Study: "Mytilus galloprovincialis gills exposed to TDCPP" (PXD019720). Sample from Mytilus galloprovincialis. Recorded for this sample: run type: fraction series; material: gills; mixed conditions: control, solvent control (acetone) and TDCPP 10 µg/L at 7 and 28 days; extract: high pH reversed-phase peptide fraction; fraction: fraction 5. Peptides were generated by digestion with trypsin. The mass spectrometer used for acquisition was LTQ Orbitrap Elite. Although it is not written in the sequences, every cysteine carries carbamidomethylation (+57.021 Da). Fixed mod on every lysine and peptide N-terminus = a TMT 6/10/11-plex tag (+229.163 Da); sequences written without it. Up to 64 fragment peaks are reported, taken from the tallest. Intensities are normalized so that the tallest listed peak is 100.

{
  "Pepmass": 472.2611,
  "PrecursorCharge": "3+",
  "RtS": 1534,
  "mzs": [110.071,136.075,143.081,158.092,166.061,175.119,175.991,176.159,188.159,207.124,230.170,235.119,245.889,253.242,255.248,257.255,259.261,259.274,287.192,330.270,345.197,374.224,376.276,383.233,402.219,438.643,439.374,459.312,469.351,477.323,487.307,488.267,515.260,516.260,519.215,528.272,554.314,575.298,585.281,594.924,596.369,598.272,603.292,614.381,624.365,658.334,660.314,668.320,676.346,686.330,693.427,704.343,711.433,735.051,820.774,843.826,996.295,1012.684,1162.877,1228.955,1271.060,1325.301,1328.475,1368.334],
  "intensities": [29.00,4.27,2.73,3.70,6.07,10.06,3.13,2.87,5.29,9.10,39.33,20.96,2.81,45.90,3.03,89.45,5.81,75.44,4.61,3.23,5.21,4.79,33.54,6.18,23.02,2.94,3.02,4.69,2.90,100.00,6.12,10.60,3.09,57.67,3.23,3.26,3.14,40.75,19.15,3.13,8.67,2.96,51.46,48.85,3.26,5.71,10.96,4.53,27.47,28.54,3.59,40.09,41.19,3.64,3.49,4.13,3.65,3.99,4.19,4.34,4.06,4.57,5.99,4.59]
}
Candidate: DGNSTPHTK
Match confidence: high
Calculated monoisotopic mass: 1413.7618 Da; Precursor mass error: -0.2 ppm; Protein: VWFC domain-containing protein (MGAL_10B074676, A0A8B6EZH8); Taxon: Mytilus galloprovincialis; Measured neutral mass: 1413.761 Da
What each peak is: imm(H) at 110.071; PH-CO internal at 207.124; intact tag at 230.170; PH internal at 235.119; b1 at 345.197; a2 at 374.224; y1 at 376.276; b2 at 402.219; y2-H2O at 459.312; y2 at 477.323; a3 at 488.267; b3 at 516.260; a4 at 575.298; b4-H2O at 585.281; y3-H2O at 596.369; b4 at 603.292; y3 at 614.381; a5 at 676.346; b5-H2O at 686.330; y4-H2O at 693.427; b5 at 704.343; y4 at 711.433